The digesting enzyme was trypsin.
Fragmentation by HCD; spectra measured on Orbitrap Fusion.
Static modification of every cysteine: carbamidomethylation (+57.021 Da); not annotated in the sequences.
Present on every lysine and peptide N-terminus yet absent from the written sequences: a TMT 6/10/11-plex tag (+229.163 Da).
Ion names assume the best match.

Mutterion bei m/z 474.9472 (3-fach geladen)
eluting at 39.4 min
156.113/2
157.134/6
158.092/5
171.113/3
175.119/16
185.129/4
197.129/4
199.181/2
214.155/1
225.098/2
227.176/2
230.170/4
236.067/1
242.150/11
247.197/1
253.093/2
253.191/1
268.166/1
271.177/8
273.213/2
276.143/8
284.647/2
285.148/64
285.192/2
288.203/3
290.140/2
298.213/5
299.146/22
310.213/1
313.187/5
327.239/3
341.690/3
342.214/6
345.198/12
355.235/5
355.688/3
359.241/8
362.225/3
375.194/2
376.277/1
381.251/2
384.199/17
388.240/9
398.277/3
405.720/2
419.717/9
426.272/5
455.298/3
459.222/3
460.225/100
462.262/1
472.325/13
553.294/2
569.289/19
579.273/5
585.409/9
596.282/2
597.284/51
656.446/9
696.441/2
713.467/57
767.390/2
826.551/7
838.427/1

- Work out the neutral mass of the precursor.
  Taking the proton mass 1.00728 off the m/z and then multiplying by 3 gives 1421.820 Da.

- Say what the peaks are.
  175.119 is y1 +R; 288.203 is y2 +L; 359.241 is y3 +A; 472.325 is y4 +L; 585.409 is y5 +L; 656.446 is y6 +A; 713.467 is y7 +G; 826.551 is y8 +I; 345.198 is b1 +D; 460.225 is b2 +D; 597.284 is b3 +H; 299.146 is b3++; 355.688 is b4++ +I; 767.390 is b5 +G; 384.199 is b5++; 838.427 is b6 +A; 419.717 is b6++; 158.092 is y1-NH3; 271.177 is y2-NH3; 342.214 is y3-NH3; 455.298 is y4-NH3; 696.441 is y7-NH3; 579.273 is b3-H2O; 290.140 is b3-H2O++; 375.194 is b5-H2O++; 569.289 is a3; 157.134 is AL-CO internal; 171.113 is IG internal; 185.129 is AL internal; 199.181 is LL-CO internal; 225.098 is DH-CO internal; 227.176 is LL internal; 242.150 is IGA internal; 253.093 is DH internal; 298.213 is ALL internal; 355.235 is IGAL internal; 230.170 is tag ion

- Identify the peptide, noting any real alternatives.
  DDHIGALLALR (prob. 0.99)